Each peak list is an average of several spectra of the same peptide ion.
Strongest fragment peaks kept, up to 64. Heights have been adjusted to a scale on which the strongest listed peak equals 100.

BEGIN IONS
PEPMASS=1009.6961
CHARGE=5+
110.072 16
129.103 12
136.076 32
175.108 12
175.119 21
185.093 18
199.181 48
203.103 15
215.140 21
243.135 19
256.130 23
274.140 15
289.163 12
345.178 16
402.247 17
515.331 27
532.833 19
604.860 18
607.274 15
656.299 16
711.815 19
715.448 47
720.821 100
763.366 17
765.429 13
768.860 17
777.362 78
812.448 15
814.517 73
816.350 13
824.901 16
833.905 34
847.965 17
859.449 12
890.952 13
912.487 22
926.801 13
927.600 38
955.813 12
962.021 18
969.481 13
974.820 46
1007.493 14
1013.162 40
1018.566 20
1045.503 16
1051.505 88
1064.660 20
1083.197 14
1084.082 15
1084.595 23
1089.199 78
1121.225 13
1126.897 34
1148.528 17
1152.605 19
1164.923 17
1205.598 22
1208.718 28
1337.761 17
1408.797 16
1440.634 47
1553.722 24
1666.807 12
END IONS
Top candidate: TTAAC[+57.0215]ESLGKEYEILLIDDGSSDNSAHMLVEASQAEGSHIVSILLNR
Match confidence: 99%
Could also be: none close
Bonds covered: 33 of 46; Residues the ladder does not order: C5-E11, S22-D23, N24-A26, S33-Q34, G37-S38, S42-I43
Fragment assignments:
* 110.072 = immonium H
* 136.076 = immonium Y
* 175.108 = a2
* 175.119 = y1
* 185.093 = b2-H2O
* 203.103 = b2
* 215.140 = int EI-CO
* 243.135 = int EI
* 256.130 = b3-H2O
* 274.140 = b3
* 289.163 = y2
* 345.178 = b4
* 402.247 = y3
* 515.331 = y4
* 532.833 = y9^2
* 604.860 = y11^2
* 656.299 = b12^2
* 711.815 = b13-H2O^2
* 715.448 = y6
* 720.821 = b13^2
* 777.362 = b14^2
* 812.448 = y15^2
* 814.517 = y7
* 816.350 = b8-H2O
* 824.901 = b15-H2O^2
* 833.905 = b15^2
* 847.965 = y16^2
* 859.449 = y24^3
* 912.487 = y17^2
* 926.801 = y26^3
* 927.600 = y8
* 955.813 = y27^3
* 962.021 = y18^2
* 974.820 = y28^3
* 1013.162 = y29^3
* 1018.566 = y19^2
* 1051.505 = y30^3
* 1064.660 = y9
* 1084.082 = y20^2
* 1084.595 = y20^2+i
* 1089.199 = y31^3
* 1126.897 = y32^3
* 1148.528 = b11
* 1152.605 = y21^2
* 1208.718 = y11
* 1337.761 = y12
* 1408.797 = y13
* 1440.634 = b13
* 1553.722 = b14
* 1666.807 = b15

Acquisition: Organism: Escherichia coli. MS2 fragmentation method: HCD.